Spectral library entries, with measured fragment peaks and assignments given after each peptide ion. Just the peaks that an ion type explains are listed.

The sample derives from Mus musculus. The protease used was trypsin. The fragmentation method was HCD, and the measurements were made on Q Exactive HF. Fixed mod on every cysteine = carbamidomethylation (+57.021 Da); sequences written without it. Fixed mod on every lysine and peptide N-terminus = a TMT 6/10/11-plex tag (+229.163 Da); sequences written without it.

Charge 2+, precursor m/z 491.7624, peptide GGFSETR
- 276.167 <100.0> [y2]
- 175.119 <70.0> [y1]
- 158.093 <38.7> [y1-NH3]
- 578.314 <38.4> [b4]
- 679.362 <34.6> [a5]
- 230.170 <33.6> [whole tag]
- 463.287 <28.5> [a3]
- 707.357 <27.7> [b5]
- 259.140 <23.9> [y2-NH3]
- 550.319 <21.7> [a4]
- 344.213 <18.5> [b2]
- 120.081 <18.3> [imm(F)]
- 560.303 <14.8> [b4-H2O]
- 287.192 <9.1> [b1]
- 217.082 <6.5> [int(SE)]
- 696.332 <5.4> [y6]
- 689.349 <4.9> [b5-H2O]
- 316.218 <4.4> [a2]
- 157.108 <4.3> [y1-H2O]
- 199.072 <3.7> [int(SE-H2O)]
- 259.197 <3.7> [a1]
- 475.214 <3.6> [y4-NH3]
- 318.129 <3.6> [int(SET)]
Chance of being right: 0.98

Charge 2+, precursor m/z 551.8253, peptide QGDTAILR
- 175.119 <100.0> [y1]
- 230.170 <74.0> [whole tag]
- 702.362 <63.4> [b5]
- 573.372 <57.7> [y5]
- 530.277 <44.8> [b3]
- 631.325 <36.1> [b4]
- 158.092 <23.4> [y1-NH3]
- 271.176 <19.4> [y2-NH3]
- 815.448 <17.2> [b6]
- 674.368 <17.1> [a5]
- 358.229 <14.0> [b1]
- 330.234 <12.1> [a1]
- 787.452 <10.2> [a6]
- 745.421 <10.1> [y7]
- 288.203 <9.9> [y2]
- 613.316 <8.7> [b4-H2O]
- 345.141 <8.5> [int(GDTA)]
- 286.176 <7.1> [int(TAI)]
- 472.324 <5.0> [y4]
- 384.260 <4.7> [y3-NH3]
Chance of being right: 0.99